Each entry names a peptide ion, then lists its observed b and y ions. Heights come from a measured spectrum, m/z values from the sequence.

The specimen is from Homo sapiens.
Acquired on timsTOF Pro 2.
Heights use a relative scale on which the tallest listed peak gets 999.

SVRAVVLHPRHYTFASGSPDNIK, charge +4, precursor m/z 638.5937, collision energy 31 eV
337.179 384 y6++
363.237 328 b7++
374.240 293 y3
409.206 447 y8++
431.767 189 b8++
489.267 377 y4
513.314 307 b5
558.343 304 b10++
586.320 887 y5
612.383 248 b6
626.873 381 b11++
650.314 143 y12++
673.352 224 y6
708.405 311 b12++
725.467 370 b7
730.373 391 y7
758.928 335 b13++
817.405 999 y8
832.463 821 b14++
845.421 583 y15++
862.526 276 b8
867.981 300 b15++
888.442 224 y9
911.497 304 b16++
913.950 318 y16++
940.008 220 b17++
983.524 293 b18++
1035.510 234 y10
1136.558 126 y11
1146.585 171 b21++

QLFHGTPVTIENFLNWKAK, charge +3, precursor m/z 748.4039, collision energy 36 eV
263.642 61 b4++
346.245 439 y3
453.763 716 y7++
491.261 729 b9++
547.803 419 b10++
575.306 945 y9++
646.367 999 y5
669.346 851 b12++
759.451 439 y6
856.444 371 b15++
859.467 324 y15++
880.468 439 b8
906.520 142 y7
927.997 67 y16++
981.515 385 b9
1020.562 554 y8
1149.605 560 y9
1223.642 344 b11
1337.685 243 b12
1363.737 74 y11

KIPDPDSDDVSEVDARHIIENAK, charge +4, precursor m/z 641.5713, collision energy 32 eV
242.186 330 b2
276.163 24 b5++
332.193 338 y3
377.193 308 b7++
454.266 179 b4
461.235 129 y4
492.219 303 b9++
526.304 565 y9++
574.320 222 y5
583.817 206 y10++
633.352 276 y11++
666.346 257 b6
687.404 297 y6
697.873 619 y12++
699.325 383 b13++
741.389 999 y13++
753.378 150 b7
790.923 367 y14++
848.437 284 y15++
868.405 182 b8
870.408 187 b16++
949.466 244 y17++
980.564 169 y8
983.432 142 b9
995.479 24 b18++
1006.980 236 y18++
1055.506 300 y19++
1082.500 204 b10
1113.019 316 y20++
1169.532 134 b11

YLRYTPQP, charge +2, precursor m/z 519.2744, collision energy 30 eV
277.155 263 b2
341.182 98 y3
433.256 177 b3
596.319 217 b4
697.367 999 b5
761.394 50 y6
794.420 155 b6
874.478 273 y7
922.478 699 b7

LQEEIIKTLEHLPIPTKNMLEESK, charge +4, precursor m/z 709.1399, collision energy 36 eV
371.193 668 b3
500.235 556 b4
613.319 491 b5
693.869 999 y12++
726.403 266 b6
750.411 579 y13++
854.498 680 b7
990.527 508 y17++
1054.575 491 y18++
1111.117 290 y19++

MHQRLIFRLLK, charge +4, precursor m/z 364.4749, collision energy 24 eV
269.107 369 b2
529.863 475 y8++
541.806 107 b8++
593.893 999 y9++
666.350 320 b5
676.450 242 y5
902.619 752 y7